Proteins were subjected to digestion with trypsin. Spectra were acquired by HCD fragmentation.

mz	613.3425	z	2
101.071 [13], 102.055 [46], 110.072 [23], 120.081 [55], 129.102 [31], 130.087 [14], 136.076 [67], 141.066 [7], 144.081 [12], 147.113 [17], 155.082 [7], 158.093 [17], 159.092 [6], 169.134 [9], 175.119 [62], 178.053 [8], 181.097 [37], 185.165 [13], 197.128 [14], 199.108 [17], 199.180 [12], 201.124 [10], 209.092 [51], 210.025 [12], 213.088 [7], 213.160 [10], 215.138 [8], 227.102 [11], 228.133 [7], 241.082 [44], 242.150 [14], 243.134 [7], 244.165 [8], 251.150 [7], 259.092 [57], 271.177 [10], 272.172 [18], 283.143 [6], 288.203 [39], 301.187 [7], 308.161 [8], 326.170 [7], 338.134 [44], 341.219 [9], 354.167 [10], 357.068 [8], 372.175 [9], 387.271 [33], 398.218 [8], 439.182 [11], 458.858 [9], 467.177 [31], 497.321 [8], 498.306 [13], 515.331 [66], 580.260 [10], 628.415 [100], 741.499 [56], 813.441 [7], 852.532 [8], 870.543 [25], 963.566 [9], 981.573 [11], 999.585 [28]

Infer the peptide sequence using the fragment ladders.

Precursor: m/z 613.3425; charge: 2+; neutral mass: 1224.670 Da.

Reading from the C-terminal end, the y series starts at water plus a proton (19.018):
y1 175.119: +156.101 = R
y2 288.203: +113.084 = L/I
y3 387.271: +99.068 = V
y4 515.331: +128.060 = Q
y5 628.415: +113.084 = L/I
y6 741.499: +113.084 = L/I
y7 870.543: +129.044 = E
y8 999.585: +129.042 = E
Intact peptide (MH+) less the final y ion: 226.09 = a gap that fits E + P (order open)

From these steps alone: [226.09]EELLQVLR. L is written for L/I.

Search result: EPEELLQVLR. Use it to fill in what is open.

226.09 = EP (calculated 226.095)
Calculated mass 1224.671 Da; observed 1224.670 Da.

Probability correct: 99%
Labelled peaks: [(628.42, "y(5)"), (515.33, "y(4)"), (175.12, "y(1)"), (259.09, "int(EE)"), (741.50, "y(6)"), (209.09, "b(2)-H2O"), (102.06, "a(1)"), (338.13, "b(3)-H2O"), (241.08, "int(EE-H2O)"), (288.20, "y(2)"), (387.27, "y(3)"), (467.18, "b(4)-H2O"), (999.59, "y(8)"), (870.54, "y(7)"), (158.09, "y(1)-NH3"), (199.11, "a(2)"), (242.15, "int(LQ)"), (498.31, "y(4)-NH3"), (101.07, "Q immonium"), (185.17, "int(VL-CO)"), (227.10, "b(2)"), (981.57, "y(8)-H2O"), (271.18, "y(2)-NH3"), (354.17, "int(EEL-H2O)"), (213.16, "int(VL)"), (580.26, "b(5)-H2O"), (372.18, "int(EEL)"), (341.22, "int(LQV)"), (852.53, "y(7)-H2O"), (497.32, "y(4)-H2O"), (215.14, "int(EL-CO)"), (243.13, "int(EL)"), (228.13, "int(QV)")]